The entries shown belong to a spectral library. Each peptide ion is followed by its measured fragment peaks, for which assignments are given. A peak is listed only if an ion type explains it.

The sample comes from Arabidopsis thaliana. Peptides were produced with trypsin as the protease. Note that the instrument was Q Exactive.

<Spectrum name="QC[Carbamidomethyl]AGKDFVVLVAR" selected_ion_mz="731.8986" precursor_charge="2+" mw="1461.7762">
<mass_to_charge>458.305 557.384 587.851 643.257 656.445 667.870 803.514 918.543 1174.695</mass_to_charge>
<height>18 30 18 17 23 32 48 100 95</height>
<assignment>"y4" "y5" "y11^2+" "b6-NH3" "y6" "y12^2+" "y7" "y8" "y11"</assignment>
</Spectrum>
Match confidence: 99%

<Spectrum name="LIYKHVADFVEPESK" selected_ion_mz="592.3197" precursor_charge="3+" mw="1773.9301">
<mass_to_charge>460.241 470.768 571.265 589.287 637.382 688.357 774.893 835.424 950.447 1021.480 1120.544</mass_to_charge>
<height>100 17 17 23 18 21 52 35 69 27 17</height>
<assignment>"y4" "b8^2+" "y5-H2O" "y5" "b5-H2O" "y6" "y13^2+" "y7" "y8" "y9" "y10"</assignment>
</Spectrum>
Match confidence: 99%

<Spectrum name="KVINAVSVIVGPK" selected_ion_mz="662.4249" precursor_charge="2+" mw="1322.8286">
<mass_to_charge>400.260 513.343 625.403 653.915 699.435 798.512 869.551 983.592 1096.676 1195.744</mass_to_charge>
<height>14 10 4 12 26 31 29 63 100 30</height>
<assignment>"y4" "y5" "b6" "prec-NH3^2+" "y7" "y8" "y9" "y10" "y11" "y12"</assignment>
</Spectrum>
Match confidence: 99%

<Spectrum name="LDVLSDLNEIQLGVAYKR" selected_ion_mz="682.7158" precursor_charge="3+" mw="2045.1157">
<mass_to_charge>466.275 537.314 636.390 645.858 693.404 702.409 751.398 759.918 794.921 803.434 806.489 851.474 859.978 909.519 917.526 934.550 1047.637 1176.676 1290.719</mass_to_charge>
<height>10 24 4 15 60 16 5 18 7 98 50 8 57 15 9 100 66 33 52</height>
<assignment>"y3" "y4" "y5" "y11^2+" "y6" "y12^2+" "y13-NH3^2+" "y13^2+" "y14-NH3^2+" "y14^2+" "y7" "y15-NH3^2+" "y15^2+" "y16^2+" "y8-NH3" "y8" "y9" "y10" "y11"</assignment>
</Spectrum>
Match confidence: 99%